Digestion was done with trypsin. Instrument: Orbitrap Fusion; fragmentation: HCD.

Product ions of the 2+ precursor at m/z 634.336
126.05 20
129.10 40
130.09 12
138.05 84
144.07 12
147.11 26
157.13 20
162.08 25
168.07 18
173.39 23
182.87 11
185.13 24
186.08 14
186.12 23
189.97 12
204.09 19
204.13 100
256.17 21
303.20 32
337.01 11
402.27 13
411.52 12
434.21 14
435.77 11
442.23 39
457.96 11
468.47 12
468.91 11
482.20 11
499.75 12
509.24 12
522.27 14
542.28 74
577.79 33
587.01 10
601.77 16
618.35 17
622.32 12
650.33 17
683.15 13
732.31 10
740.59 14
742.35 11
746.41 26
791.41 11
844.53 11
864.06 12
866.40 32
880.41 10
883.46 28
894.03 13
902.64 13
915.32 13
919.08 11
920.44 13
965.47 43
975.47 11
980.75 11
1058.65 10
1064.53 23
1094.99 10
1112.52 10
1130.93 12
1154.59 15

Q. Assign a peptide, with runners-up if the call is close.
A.
* LAAEHQSEVVGK | very strong, 99%

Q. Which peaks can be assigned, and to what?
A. 129.10 y_1-H2O, 130.09 y_1-NH3, 147.11 y_1, 157.13 a_2, 185.13 b_2, 186.12 y_2-H2O, 204.13 y_2, 256.17 b_3, 303.20 y_3, 402.27 y_4, 442.23 y_8^2, 482.20 int. EHQS, 522.27 b_5, 542.28 y_10^2, 577.79 y_11^2, 618.35 y_6, 650.33 b_6, 746.41 y_7, 866.40 b_8, 883.46 y_8, 965.47 b_9, 1064.53 b_10, 1154.59 y_11